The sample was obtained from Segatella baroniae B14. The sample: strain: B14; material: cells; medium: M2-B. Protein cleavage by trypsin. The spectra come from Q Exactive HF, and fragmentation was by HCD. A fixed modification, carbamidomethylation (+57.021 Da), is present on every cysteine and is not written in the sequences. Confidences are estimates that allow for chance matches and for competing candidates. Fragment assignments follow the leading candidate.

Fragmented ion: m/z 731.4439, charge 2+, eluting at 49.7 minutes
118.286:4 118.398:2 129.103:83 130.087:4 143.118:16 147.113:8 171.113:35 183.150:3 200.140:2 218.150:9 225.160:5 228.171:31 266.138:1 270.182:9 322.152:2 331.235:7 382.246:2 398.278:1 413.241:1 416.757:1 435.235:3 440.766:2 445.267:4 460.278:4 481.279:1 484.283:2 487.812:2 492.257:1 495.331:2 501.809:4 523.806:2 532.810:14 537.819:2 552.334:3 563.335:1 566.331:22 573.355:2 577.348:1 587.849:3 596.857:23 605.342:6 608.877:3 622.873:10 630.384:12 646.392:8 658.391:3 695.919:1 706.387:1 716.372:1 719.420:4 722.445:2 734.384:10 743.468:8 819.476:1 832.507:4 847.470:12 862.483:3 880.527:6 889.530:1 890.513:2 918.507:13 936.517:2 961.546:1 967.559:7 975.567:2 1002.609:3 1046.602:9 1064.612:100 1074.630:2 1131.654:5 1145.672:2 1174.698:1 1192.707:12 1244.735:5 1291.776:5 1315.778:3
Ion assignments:
  1064.612 y10
  129.103 y1-H2O
  171.113 b2
  228.171 internal VK
  596.857 y11++
  566.331 b11++
  143.118 a2
  532.810 y10++
  1192.707 y11
  630.384 y6
  622.873 b12++
  1046.602 y10-H2O
  270.182 b3
  218.150 y2
  646.392 y12++
  743.468 y7
  147.113 y1
  331.235 y3
  967.559 y9
  880.527 y8
  605.342 internal PSHLGL
  1291.776 y12
  1131.654 b11
  1244.735 b12
  445.267 b9++
  832.507 b8
  460.278 y4
  130.087 y1-NH3
  501.809 b10++
  719.420 b7
  658.391 b13++
  435.235 internal PSHL
  1315.778 b13
  1002.609 b10
  587.849 y11-H2O++
  523.806 y10-H2O++
  484.283 y9++
  322.152 internal PSH
  495.331 b5
  722.445 prec-H2O++
  200.140 y2-H2O
  440.766 y8++
  492.257 internal PSHLG
  398.278 b4
  413.241 internal LGLE
  1174.698 y11-H2O
  889.530 b9
  416.757 b8++
Suggested sequence: AVVKPSHLGLELAK, probability 99%
Modified residues: none
Molecular formula: C67H116N18O18
Share of listed intensity explained: 85%
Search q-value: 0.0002
From protein: Alpha-glucosidase (susB, D8DXY7)
Residues: 51-64
Protein's organism: Segatella baroniae